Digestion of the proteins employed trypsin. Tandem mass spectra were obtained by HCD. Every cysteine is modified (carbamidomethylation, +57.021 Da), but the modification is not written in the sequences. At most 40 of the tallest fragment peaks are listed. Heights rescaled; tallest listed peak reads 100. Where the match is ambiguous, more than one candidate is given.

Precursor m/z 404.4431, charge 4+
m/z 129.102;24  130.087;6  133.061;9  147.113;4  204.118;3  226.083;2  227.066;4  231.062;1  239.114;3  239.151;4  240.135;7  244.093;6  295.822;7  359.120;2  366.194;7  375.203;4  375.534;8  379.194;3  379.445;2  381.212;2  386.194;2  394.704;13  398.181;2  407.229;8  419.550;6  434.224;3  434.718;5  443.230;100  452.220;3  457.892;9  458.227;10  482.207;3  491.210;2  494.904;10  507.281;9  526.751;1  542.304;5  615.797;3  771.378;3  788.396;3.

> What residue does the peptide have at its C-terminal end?
It is arginine (R).

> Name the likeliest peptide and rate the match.
DQDDQKPGPSERSR
How sure: 0.99

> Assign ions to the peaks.
y6^2+ (366.19), y7 (788.40), y7^2+ (394.70), y8^2+ (443.23), y8^3+ (295.82), y9^2+ (507.28), y10^3+ (381.21), y11^3+ (419.55), y12^3+ (457.89), b2 (244.09), b3 (359.12), y7-17 (771.38), y7-17^2+ (386.19), y8-18^2+ (434.22), y8-17^2+ (434.72), b2-18 (226.08), b2-17 (227.07), b9-18^2+ (482.21), int(DD) (231.06), y12^3+ isotope (458.23)